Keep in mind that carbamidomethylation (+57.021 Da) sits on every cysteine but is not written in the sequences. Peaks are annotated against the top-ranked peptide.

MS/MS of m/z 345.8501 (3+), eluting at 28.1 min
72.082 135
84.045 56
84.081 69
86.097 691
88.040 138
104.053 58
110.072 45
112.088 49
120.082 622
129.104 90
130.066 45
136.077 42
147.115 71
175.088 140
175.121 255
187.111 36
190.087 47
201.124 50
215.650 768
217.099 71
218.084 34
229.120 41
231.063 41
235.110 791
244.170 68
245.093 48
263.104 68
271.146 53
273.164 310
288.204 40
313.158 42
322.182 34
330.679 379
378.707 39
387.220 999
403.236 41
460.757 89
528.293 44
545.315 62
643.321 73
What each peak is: 72.082 (imm(V)); 86.097 (imm(L/I)); 88.040 (a1); 112.088 (imm(R-NH3)); 120.082 (imm(F)); 175.121 (y1); 201.124 (int LD-CO); 215.650 (y3²⁺); 229.120 (int LD); 231.063 (int DD); 235.110 (a2); 245.093 (b2-H2O); 263.104 (b2); 273.164 (y4²⁺); 330.679 (y5²⁺); 378.707 (y6-NH3²⁺); 387.220 (y6²⁺); 460.757 (y7²⁺); 528.293 (y4-NH3); 643.321 (y5-NH3)
Rank 1: DFLDDVRR
Estimated confidence: very high, 99%
PTMs: none
Calculated mass: 1034.5145 Da
Matched intensity: 83%
Organism: Homo sapiens
Cleavage: one end was not made by the enzyme
Order taken from the database: V6-R7

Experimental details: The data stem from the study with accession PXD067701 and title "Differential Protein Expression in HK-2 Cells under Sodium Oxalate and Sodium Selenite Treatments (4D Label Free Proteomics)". Taxonomy: Homo sapiens. The proteins were cleaved with trypsin. The instrument was Q Exactive, and the fragmentation method was HCD.